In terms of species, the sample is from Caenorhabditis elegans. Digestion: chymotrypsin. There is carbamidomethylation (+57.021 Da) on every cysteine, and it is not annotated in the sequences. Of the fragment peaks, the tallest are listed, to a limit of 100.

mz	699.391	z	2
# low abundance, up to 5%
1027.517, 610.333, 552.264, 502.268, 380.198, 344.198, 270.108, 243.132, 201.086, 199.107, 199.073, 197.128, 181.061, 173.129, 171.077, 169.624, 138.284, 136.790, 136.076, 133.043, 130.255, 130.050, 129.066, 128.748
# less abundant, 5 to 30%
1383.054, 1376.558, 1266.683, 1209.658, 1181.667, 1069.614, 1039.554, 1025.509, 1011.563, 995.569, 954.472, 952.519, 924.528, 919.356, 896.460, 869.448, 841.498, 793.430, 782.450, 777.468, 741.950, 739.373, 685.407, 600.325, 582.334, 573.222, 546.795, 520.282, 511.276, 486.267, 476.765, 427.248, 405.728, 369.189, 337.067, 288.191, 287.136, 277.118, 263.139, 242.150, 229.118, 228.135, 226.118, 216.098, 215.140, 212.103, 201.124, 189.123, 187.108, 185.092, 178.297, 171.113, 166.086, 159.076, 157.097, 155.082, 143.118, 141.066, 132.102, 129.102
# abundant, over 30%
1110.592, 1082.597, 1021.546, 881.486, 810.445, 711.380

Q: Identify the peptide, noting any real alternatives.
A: DLTRPQVAASAVGL (99%)

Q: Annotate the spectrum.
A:
  132.102 y1
  189.123 y2
  288.191 y3
  229.118 b2
  486.267 b4
  711.380 b6
  810.445 b7
  405.728 b7++
  881.486 b8
  952.519 b9
  476.765 b9++
  1039.554 b10
  520.282 b10++
  1110.592 b11
  1209.658 b12
  1266.683 b13
  171.113 y2-H2O
  1021.546 b10-H2O
  511.276 b10-H2O++
  546.795 b11-H2O++
  201.124 a2
  782.450 a7
  924.528 a9
  1011.563 a10
  1082.597 a11
  1181.667 a12
  129.102 internal VG-CO
  141.066 internal AS-H2O
  157.097 internal VG
  159.076 internal AS
  197.128 internal LT-H2O
  215.140 internal LT
  226.118 internal PQ
  228.135 internal QV
  242.150 internal VAA

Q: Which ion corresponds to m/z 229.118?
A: m/z 229.118 is identified as b2, representing the first 2 residues (DL), charge 1+.

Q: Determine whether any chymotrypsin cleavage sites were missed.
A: The peptide has 1, after L2.

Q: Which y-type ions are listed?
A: y1, y2 and y3.

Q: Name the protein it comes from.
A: medium-chain acyl-CoA dehydrogenase (acdh-8, Q21243), residues 262 to 275.